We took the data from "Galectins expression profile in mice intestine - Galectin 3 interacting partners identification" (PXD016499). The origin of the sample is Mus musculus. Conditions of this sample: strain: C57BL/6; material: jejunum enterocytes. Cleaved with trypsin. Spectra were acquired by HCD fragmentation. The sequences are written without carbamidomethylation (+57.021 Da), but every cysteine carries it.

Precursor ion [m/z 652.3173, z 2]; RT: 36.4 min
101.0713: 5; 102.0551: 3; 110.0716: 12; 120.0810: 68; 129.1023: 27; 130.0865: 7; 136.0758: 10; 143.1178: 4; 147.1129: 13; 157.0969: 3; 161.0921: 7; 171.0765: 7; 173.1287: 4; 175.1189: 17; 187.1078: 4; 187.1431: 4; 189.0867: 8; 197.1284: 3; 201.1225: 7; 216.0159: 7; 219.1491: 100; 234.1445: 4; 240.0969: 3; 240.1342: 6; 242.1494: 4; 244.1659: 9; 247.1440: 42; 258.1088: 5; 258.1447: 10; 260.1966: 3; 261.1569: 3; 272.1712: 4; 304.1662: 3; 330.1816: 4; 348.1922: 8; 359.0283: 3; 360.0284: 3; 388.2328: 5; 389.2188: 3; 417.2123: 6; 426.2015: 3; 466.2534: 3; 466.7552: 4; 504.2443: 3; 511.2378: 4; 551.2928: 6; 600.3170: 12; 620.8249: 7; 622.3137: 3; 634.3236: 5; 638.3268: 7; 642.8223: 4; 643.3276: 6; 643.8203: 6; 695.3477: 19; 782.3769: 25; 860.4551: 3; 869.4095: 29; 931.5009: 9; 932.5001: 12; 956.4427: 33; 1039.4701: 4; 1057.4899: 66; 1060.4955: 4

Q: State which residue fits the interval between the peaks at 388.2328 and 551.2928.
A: That is a gap of 163.0600, so it matches tyrosine (Y) (residue mass 163.0633).

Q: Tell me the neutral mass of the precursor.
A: The m/z less the proton mass (1.00728), all multiplied by 2, is 1302.620 Da.

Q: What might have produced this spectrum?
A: FVTSSSGSYGGVR (firm)

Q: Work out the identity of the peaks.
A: y1 (175.1189), y4 (388.2328), y5 (551.2928), y6 (638.3268), y7 (695.3477), y8 (782.3769), y9 (869.4095), y10 (956.4427), y11 (1057.4899), b2 (247.1440), b3 (348.1922), y9-H2O²⁺ (426.2015), y11-H2O (1039.4701), b3-H2O (330.1816), b4-H2O (417.2123), b5-H2O (504.2443), a2 (219.1491), int. GV-CO (129.1023), int. GV (157.0969), int. TS-CO (161.0921), int. TS-H2O (171.0765), int. VT-CO (173.1287), int. TS (189.0867), int. VT (201.1225), imm(F) (120.0810), imm(Y) (136.0758)